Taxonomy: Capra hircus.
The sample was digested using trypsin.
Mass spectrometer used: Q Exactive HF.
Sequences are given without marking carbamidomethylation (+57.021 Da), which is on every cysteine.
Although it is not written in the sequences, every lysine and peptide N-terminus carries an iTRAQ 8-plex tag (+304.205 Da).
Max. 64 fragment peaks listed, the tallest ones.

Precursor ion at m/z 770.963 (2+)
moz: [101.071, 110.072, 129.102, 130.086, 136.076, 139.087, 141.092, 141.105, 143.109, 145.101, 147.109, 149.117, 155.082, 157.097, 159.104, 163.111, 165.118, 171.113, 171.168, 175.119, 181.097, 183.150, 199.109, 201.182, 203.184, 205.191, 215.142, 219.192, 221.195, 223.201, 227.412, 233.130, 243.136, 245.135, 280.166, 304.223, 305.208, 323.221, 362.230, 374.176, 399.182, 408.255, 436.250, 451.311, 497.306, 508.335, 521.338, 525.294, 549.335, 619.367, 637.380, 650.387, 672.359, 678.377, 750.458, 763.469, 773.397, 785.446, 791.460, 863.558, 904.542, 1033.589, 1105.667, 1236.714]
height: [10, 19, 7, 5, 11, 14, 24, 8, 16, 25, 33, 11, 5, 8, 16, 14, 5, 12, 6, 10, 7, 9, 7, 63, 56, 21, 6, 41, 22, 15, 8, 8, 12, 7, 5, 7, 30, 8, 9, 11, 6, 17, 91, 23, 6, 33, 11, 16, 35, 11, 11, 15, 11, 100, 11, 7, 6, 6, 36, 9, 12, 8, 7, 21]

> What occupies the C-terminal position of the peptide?
K, that is, lysine.

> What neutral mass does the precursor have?
1539.911 Da, i.e. (m/z − 1.00728) × 2.

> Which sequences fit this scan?
MLEILEGK
Confidence in the match: very strong
Competing matches: none found

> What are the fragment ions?
678.38 (b3), 436.25 (b1), 791.46 (b4), 549.34 (b2), 508.34 (y2), 305.21 (cleaved tag), 451.31 (y1), 408.26 (a1), 650.39 (a3), 904.54 (b5), 619.37 (y3-H2O), 637.38 (y3), 521.34 (a2), 750.46 (y4), 863.56 (y5), 1033.59 (b6), 763.47 (a4), 1105.67 (y7)

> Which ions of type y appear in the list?
y1, y2, y3, y4, y5 and y7.